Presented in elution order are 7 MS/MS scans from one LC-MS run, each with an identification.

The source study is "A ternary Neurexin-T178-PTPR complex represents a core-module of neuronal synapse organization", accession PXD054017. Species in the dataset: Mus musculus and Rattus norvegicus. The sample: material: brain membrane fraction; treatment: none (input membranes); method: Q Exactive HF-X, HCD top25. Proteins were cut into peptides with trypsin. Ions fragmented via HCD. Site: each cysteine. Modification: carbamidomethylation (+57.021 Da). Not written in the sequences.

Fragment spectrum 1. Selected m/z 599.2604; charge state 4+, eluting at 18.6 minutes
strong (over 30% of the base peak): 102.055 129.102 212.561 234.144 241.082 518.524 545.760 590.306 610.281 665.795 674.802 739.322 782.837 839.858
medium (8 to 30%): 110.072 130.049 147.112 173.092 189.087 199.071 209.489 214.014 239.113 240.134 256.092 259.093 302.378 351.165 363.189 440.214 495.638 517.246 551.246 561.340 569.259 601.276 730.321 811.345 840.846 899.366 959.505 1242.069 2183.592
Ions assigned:
| m/z | ion |
|---|---|
| 102.055 | a1 |
| 129.102 | y1-H2O |
| 147.112 | y1 |
| 173.092 | y3-H2O++ |
| 234.144 | y2 |
| 240.134 | b2-H2O |
| 241.082 | int EE-H2O |
| 259.093 | int EE |
| 363.189 | y3 |
| 440.214 | b4-H2O |
| 517.246 | y9++ |
| 545.760 | y10++ |
| 569.259 | b5-H2O |
| 601.276 | y11-H2O++ |
| 610.281 | y11++ |
| 665.795 | y12-H2O++ |
| 674.802 | y12++ |
| 730.321 | y13-H2O++ |
| 739.322 | y13++ |
| 782.837 | y14++ |
| 811.345 | y15++ |
| 839.858 | y16++ |
| 899.366 | b9-H2O |
Leading candidate: EKAEEEGGSEEEGSDRSPQESK
ID confidence: 0.99
Intensity explained: 71%
Cleavages seen: 11 of 21
Order not shown by the fragments: E1-E6, S14-Q19

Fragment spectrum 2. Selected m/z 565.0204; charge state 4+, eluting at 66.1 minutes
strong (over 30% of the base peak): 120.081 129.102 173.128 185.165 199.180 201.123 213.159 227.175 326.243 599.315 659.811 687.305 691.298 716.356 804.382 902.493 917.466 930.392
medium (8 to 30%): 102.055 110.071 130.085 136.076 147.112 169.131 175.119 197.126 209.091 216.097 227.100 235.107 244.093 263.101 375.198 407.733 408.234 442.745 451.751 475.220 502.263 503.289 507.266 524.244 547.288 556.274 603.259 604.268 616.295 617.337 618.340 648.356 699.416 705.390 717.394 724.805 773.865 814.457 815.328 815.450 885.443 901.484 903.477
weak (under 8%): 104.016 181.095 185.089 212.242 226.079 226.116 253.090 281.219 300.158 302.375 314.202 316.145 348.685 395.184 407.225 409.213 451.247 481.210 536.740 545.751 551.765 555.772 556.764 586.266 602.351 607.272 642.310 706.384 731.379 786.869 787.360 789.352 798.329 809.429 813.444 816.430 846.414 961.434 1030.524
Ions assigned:
| m/z | ion |
|---|---|
| 102.055 | imm. E |
| 120.081 | imm. F |
| 175.119 | y1 |
| 300.158 | b5++ |
| 348.685 | b6++ |
| 375.198 | y3 |
| 481.210 | y8++ |
| 502.263 | b4 |
| 503.289 | y4 |
| 536.740 | y9-H2O++ |
| 545.751 | y9++ |
| 599.315 | b5 |
| 602.351 | y5 |
| 603.259 | y10++ |
| 717.394 | y6 |
| 724.805 | y12++ |
| 809.429 | b7 |
| 846.414 | y7 |
| 961.434 | y8 |
Leading candidate: KFPEPPINEDEDEDVKAER
ID confidence: 0.90
Intensity explained: 13%
Cleavages seen: 13 of 18
Order not shown by the fragments: K1-E4, N8-E9, A17-E18

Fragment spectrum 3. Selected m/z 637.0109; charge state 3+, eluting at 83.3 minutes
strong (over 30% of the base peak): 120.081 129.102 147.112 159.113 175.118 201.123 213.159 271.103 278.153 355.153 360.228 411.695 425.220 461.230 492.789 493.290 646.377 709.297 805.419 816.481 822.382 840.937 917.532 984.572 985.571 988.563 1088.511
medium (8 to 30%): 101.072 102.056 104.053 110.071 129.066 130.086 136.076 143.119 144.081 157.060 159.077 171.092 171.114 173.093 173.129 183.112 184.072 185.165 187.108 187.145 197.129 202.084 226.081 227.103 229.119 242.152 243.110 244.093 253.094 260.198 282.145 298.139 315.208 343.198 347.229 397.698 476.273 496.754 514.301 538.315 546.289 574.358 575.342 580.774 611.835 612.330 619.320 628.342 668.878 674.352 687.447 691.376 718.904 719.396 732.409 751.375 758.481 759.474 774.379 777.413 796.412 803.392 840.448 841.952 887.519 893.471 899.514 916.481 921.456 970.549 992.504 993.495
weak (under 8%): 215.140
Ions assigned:
| m/z | ion |
|---|---|
| 102.056 | imm. E |
| 110.071 | imm. H |
| 129.102 | y1-H2O |
| 130.086 | y1-NH3 |
| 147.112 | y1 |
| 242.152 | int GLA |
| 260.198 | y2 |
| 343.198 | int ATGL |
| 347.229 | y3 |
| 355.153 | b6++ |
| 411.695 | b7++ |
| 461.230 | b8++ |
| 476.273 | y4 |
| 496.754 | b9++ |
| 575.342 | y5 |
| 646.377 | y6 |
| 709.297 | b6 |
| 759.474 | y7 |
| 816.481 | y8 |
| 822.382 | b7 |
| 893.471 | a8 |
| 899.514 | y9-H2O |
| 917.532 | y9 |
| 921.456 | b8 |
| 970.549 | y10-H2O |
| 988.563 | y10 |
| 992.504 | b9 |
| 993.495 | b9 isotope |
Leading candidate: RHNADDIVATGLAVESIK
ID confidence: 0.99
Intensity explained: 36%
Cleavages seen: 12 of 17
Order not shown by the fragments: R1-D6
Probably co-isolated: SVGDIEQELER, 2+, precursor 637.82. Ions: y1 175.118, b2 187.108, y4 546.289, y5 674.352, y6 803.392, y7 916.481, y9 1088.511

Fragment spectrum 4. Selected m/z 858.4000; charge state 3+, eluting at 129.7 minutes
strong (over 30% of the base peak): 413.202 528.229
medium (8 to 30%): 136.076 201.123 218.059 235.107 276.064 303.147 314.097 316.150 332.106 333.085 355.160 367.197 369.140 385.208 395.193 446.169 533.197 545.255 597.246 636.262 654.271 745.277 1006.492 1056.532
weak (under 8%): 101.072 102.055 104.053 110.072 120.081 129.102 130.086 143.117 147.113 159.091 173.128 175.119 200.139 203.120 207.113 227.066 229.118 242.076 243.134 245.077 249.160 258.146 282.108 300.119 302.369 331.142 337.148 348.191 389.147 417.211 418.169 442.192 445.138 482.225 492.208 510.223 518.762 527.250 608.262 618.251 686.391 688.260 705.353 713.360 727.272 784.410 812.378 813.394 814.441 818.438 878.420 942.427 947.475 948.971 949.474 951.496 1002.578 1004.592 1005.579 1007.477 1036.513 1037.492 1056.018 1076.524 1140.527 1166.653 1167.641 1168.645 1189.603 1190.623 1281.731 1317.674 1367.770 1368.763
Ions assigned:
| m/z | ion |
|---|---|
| 101.072 | imm. Q |
| 102.055 | a1 |
| 104.053 | imm. M |
| 110.072 | imm. H |
| 129.102 | y1-H2O |
| 130.086 | y1-NH3 |
| 147.113 | y1 |
| 227.066 | b2-H2O |
| 245.077 | b2 |
| 258.146 | y2-H2O |
| 314.097 | b3-H2O |
| 332.106 | b3 |
| 445.138 | b4-H2O |
| 705.353 | y6 |
| 784.410 | y13++ |
| 818.438 | y7 |
| 947.475 | y8 |
| 948.971 | y16++ |
| 949.474 | y16++ isotope |
| 1006.492 | y17++ |
| 1056.018 | y18++ |
| 1056.532 | y18++ isotope |
| 1076.524 | y9 |
| 1140.527 | b20-H2O++ |
| 1189.603 | y10 |
| 1190.623 | y10 isotope |
| 1317.674 | y11 |
Leading candidate: EDSMVDNSQHLQIEELMNALEK
ID confidence: 0.90
Intensity explained: 18%
Cleavages seen: 13 of 21
Order not shown by the fragments: E1-D2, N7-Q9, H10-L11, M17-E21

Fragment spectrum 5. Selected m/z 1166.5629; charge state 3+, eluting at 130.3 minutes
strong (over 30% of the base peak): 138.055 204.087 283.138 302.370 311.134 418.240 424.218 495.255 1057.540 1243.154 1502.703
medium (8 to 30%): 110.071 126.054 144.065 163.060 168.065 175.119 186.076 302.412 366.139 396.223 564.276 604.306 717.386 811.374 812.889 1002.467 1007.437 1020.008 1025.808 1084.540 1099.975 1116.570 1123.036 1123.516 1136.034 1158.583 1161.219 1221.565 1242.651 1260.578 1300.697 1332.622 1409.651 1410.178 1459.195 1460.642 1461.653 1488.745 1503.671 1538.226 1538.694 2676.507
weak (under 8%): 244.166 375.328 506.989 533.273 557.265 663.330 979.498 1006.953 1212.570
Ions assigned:
| m/z | ion |
|---|---|
| 110.071 | imm. H |
| 175.119 | y1 |
| 283.138 | a4 |
| 311.134 | b4 |
| 396.223 | a5 |
| 418.240 | y4 |
| 424.218 | b5 |
| 495.255 | b6 |
| 564.276 | b7-H2O |
| 604.306 | y6 |
| 717.386 | y7 |
| 1057.540 | y10 |
| 1116.570 | b12 |
| 1260.578 | b24-H2O++ |
| 1300.697 | b14 |
| 1460.642 | y13 |
| 1461.653 | y13 isotope |
Leading candidate: [-17.0265]-QGAALASVGQLHLAWHEGLDQCDPGWLADGSVR
ID confidence: 0.90
Intensity explained: 45%
Cleavages seen: 11 of 32
Order not shown by the fragments: Q1-A4, S7-H12, L13-A14, W15-D20, Q21-D23, P24-W26, A28-D29, G30-V32

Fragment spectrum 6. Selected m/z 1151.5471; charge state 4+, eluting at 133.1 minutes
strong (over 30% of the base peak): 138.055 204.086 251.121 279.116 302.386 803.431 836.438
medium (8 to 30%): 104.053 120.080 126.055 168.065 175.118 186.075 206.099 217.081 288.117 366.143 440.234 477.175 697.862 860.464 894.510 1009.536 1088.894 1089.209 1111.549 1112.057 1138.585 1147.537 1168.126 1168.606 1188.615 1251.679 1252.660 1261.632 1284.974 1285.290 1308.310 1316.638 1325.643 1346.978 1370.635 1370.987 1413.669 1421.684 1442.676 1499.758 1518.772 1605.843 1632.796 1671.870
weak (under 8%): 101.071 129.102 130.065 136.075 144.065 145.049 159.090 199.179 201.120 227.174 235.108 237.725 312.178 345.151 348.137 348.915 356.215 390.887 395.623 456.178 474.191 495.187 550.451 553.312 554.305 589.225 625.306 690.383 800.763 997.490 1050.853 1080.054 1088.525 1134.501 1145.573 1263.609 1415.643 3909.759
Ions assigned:
| m/z | ion |
|---|---|
| 101.071 | imm. Q |
| 104.053 | imm. M |
| 120.080 | imm. F |
| 159.090 | imm. W |
| 175.118 | y1 |
| 251.121 | a2 |
| 279.116 | b2 |
| 288.117 | int SEA |
| 312.178 | y2 |
| 348.137 | b3-H2O |
| 366.143 | b3 |
| 440.234 | y3 |
| 474.191 | int ACEL |
| 477.175 | b4-H2O |
| 495.187 | b4 |
| 553.312 | y4 |
| 690.383 | y11++ |
| 803.431 | y13++ |
| 894.510 | y7 |
| 997.490 | y16++ |
| 1009.536 | y8 |
| 1050.853 | y25+++ |
| 1088.525 | y26+++ |
| 1111.549 | y18++ |
| 1112.057 | y18++ isotope |
| 1138.585 | y9 |
| 1168.126 | y19++ |
| 1251.679 | y10 |
| 1252.660 | y20-NH3++ |
| 1308.310 | y31+++ |
| 1316.638 | y21-NH3++ |
| 1605.843 | y13 |
Leading candidate: MFSEADACELWIDEKEQWLNNM[+15.9949]QIPEKLEDLEVIQHR
ID confidence: 0.99
Intensity explained: 40%
Cleavages seen: 19 of 36
Order not shown by the fragments: M1-F2, A5-D6, A7-W11, D13-W18, M22-I24, P25-E26, L31-V33

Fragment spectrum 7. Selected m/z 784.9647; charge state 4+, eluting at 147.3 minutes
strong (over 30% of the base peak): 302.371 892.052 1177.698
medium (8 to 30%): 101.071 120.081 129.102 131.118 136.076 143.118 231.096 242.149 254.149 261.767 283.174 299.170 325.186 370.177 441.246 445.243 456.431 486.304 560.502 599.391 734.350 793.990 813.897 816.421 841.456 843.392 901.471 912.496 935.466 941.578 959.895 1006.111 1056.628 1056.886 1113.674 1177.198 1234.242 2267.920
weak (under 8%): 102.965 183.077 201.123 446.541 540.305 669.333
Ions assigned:
| m/z | ion |
|---|---|
| 101.071 | imm. Q |
| 120.081 | imm. F |
| 129.102 | y1-H2O |
| 231.096 | int TE |
| 242.149 | b2 |
| 283.174 | int GPK |
| 299.170 | int QAV |
| 441.246 | b4 |
| 486.304 | y5 |
| 540.305 | b5 |
| 599.391 | y6 |
| 793.990 | y14++ |
| 841.456 | b8 |
| 892.052 | y16++ |
| 912.496 | b9 |
| 941.578 | y17++ |
| 1006.111 | y18++ |
| 1056.628 | y19++ |
| 1177.198 | y22++ |
| 1177.698 | y22++ isotope |
Leading candidate: LQQAVMLGALTEVPVPTRFLFILLGPKGK
ID confidence: 0.90
Intensity explained: 58%
Cleavages seen: 13 of 28
Order not shown by the fragments: L1-Q2, Q3-A4, M6-L7, P14-V15, P16-L23, G25-K29